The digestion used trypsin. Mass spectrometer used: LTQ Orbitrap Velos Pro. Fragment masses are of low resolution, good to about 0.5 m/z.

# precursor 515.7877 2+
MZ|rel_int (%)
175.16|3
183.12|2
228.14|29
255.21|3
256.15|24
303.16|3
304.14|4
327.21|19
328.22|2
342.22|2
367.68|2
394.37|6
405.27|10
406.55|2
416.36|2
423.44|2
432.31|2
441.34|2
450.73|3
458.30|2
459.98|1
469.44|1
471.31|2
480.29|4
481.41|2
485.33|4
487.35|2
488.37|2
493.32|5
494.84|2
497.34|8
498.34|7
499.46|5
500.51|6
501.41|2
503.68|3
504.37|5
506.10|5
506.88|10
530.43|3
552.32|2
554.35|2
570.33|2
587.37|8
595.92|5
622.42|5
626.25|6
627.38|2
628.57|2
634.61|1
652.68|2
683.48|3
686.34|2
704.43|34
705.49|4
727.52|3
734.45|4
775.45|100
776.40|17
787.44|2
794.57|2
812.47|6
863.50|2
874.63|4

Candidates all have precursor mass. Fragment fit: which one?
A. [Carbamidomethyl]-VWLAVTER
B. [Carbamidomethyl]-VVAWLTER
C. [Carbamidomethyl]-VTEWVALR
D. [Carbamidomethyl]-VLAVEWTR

B, peptide [Carbamidomethyl]-VVAWLTER. Number of matched b and y ions: 7 for A, 10 for B, 3 for C and 2 for D.

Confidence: 85%
Marked peaks:
| m/z | ion |
|---|---|
| 175.16 | y1 |
| 228.14 | a2 |
| 256.15 | b2 |
| 304.14 | y2 |
| 327.21 | b3 |
| 405.27 | y3 |
| 485.33 | a4 |
| 506.88 | prec-H2O++ |
| 686.34 | y5-H2O |
| 704.43 | y5 |
| 705.49 | y5 iso1 |
| 727.52 | b6 |
| 775.45 | y6 |
| 776.40 | y6 iso1 |